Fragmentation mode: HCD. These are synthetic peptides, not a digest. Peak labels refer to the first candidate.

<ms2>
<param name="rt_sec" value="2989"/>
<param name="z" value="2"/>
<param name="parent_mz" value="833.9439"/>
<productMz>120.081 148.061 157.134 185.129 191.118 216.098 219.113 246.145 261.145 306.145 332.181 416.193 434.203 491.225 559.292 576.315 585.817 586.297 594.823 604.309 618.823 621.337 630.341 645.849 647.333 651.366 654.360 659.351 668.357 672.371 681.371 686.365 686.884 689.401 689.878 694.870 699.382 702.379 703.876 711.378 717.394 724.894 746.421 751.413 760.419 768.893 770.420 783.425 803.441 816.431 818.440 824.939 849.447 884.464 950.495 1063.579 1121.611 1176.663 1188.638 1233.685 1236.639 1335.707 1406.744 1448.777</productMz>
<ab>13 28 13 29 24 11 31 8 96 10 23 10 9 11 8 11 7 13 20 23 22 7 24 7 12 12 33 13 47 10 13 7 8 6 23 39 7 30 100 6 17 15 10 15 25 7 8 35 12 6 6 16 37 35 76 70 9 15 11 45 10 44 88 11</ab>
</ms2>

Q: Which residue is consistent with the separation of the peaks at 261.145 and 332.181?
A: The interval measures 71.036 and matches alanine (A), residue mass 71.037.

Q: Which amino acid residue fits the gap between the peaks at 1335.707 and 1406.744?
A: Gap of 71.037 observed, consistent with residue mass 71.037 for alanine (A).

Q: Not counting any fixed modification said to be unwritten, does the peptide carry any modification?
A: Modifications to report: none.

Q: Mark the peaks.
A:
y1 +E	148.061
y2 +I	261.145
y3 +A	332.181
y6 +RDV	702.379
y7 +F	849.447
y8 +T	950.495
y9 +L	1063.579
y10 +L	1176.663
y11 +G	1233.685
y12++ +Q	681.371
y13 +S	1448.777
y13++	724.894
b2 +AF	219.113
b3 +S	306.145
b4 +Q	434.203
b5 +G	491.225
b6 +L	604.309
b7 +L	717.394
b8 +T	818.440
b10 +FR	1121.611
b11 +D	1236.639
b11++	618.823
b12 +V	1335.707
b12++	668.357
b13 +A	1406.744
b13++	703.876
b14++ +I	760.419
y12-H2O++	672.371
b4-H2O	416.193
b6-H2O	586.297
b7-H2O	699.382
b12-H2O++	659.351
b13-H2O++	694.870
b14-H2O++	751.413
a2	191.118
a6	576.315
a7	689.401
precursor-H2O++	824.939
internal-AI-CO	157.134
internal-AI	185.129
internal-SQ	216.098
immonium F	120.081

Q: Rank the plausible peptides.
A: AFSQGLLTFRDVAIE
Match confidence: near certain, 99%
Could also be: none

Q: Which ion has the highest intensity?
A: The peak at m/z 703.876 belongs to b13++, i.e. the first 13 residues (AFSQGLLTFRDVA), charge 2+.

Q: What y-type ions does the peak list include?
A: y1, y2, y3, y6, y7, y8, y9, y10, y11, y12 and y13.

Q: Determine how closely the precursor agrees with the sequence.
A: Using the theoretical m/z of 833.9436, one obtains an error of +0.4 ppm.